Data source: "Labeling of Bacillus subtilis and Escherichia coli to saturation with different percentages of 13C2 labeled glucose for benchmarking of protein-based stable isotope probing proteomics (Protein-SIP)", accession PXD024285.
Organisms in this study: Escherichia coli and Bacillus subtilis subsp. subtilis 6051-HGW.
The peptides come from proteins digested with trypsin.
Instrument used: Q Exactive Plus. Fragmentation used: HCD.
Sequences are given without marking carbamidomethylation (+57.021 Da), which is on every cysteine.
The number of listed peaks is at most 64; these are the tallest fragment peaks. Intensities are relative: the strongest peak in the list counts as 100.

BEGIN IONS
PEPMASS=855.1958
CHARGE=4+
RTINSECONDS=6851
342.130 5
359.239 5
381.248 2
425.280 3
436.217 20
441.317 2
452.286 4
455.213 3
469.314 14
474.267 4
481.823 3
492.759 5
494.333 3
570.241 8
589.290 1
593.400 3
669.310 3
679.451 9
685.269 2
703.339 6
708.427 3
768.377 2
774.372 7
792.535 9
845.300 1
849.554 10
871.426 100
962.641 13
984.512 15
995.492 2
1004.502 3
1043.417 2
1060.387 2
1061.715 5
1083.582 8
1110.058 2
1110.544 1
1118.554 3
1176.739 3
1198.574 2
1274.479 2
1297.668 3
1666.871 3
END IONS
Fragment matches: 359.239 y3 +AIR, 474.267 y4 +D, 589.290 y5 +D, 703.339 y6 +N, 774.372 y7 +A, 871.426 y8 +P, 436.217 y8++, 984.512 y9 +I, 492.759 y9++, 1083.582 y10 +V, 1297.668 y12 +DV, 469.314 b4, 679.451 b6 +PI, 792.535 b7 +I, 849.554 b8 +G, 425.280 b8++, 962.641 b9 +I, 481.823 b9++, 1061.715 b10 +V, 1176.739 b11 +D, 1666.871 b15, 1004.502 b18++ +PDE, 1118.554 b20++ +ID, 452.286 b4-NH3, 995.492 b18-H2O++, 1110.058 b20-NH3++, 441.317 a4, 342.130 internal PDE, 381.248 internal PIIG, 455.213 internal PDEI, 494.333 internal PIIGI, 570.241 internal PDEID, 593.400 internal PIIGIV, 669.310 internal PDEIDV
Possible sequences:
  KLNIPIIGIVDTNCDPDEIDVVIPANDDAIR: 0.99
Modifications: only the fixed ones; Elemental formula: C148H245N39O51S; Share of listed intensity explained: 94%; Backbone bonds with an ion: 19 of 30; Source protein: Small ribosomal subunit protein uS2 (rpsB, P21464); Protein positions: 178-208; Protein's organism: Bacillus subtilis; Precursor neutral mass: 3416.754 Da; Residues whose order the peaks leave open: K1-I4, P5-I6, T12-D15, P16-E18, A29-R31